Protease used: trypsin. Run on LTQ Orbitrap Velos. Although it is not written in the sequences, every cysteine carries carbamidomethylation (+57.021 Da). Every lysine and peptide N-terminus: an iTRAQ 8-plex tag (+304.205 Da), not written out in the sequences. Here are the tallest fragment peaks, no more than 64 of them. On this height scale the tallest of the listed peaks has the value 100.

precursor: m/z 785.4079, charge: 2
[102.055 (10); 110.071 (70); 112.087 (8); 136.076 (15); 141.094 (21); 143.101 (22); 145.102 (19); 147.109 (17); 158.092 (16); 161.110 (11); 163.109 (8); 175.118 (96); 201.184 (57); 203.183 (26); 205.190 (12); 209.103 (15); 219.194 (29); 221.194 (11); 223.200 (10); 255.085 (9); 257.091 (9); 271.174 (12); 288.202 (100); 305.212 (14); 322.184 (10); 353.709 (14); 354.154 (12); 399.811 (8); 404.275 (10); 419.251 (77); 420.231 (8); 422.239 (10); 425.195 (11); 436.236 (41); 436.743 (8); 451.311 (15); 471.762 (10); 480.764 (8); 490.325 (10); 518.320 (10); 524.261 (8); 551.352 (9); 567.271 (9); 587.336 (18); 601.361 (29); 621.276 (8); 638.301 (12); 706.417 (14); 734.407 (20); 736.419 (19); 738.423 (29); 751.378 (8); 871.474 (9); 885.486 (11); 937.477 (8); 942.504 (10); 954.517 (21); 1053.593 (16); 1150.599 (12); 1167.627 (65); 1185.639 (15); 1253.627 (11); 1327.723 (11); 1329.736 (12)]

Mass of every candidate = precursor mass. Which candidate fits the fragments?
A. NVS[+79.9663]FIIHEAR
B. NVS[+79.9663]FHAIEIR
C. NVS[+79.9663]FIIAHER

Answer: B
b and y ions with a match: 5 for A, 7 for B and 5 for C.

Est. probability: 0.99
Annotated peaks: {"175.118": "y1", "288.202": "y2", "601.361": "y5", "738.423": "y6", "885.486": "y7", "419.251": "b1", "518.320": "b2", "158.092": "y1-NH3", "271.174": "y2-NH3", "954.517": "y8-H3PO4", "567.271": "y9-H2O^2", "587.336": "b3-H3PO4", "734.407": "b4-H3PO4", "871.474": "b5-H3PO4", "436.236": "b5-H3PO4^2", "942.504": "b6-H3PO4", "471.762": "b6-H3PO4^2", "490.325": "a2", "736.419": "parent-H3PO4^2", "209.103": "internal HA", "322.184": "internal HAI", "102.055": "E immonium", "110.071": "H immonium", "112.087": "R-NH3 immonium", "305.212": "intact tag"}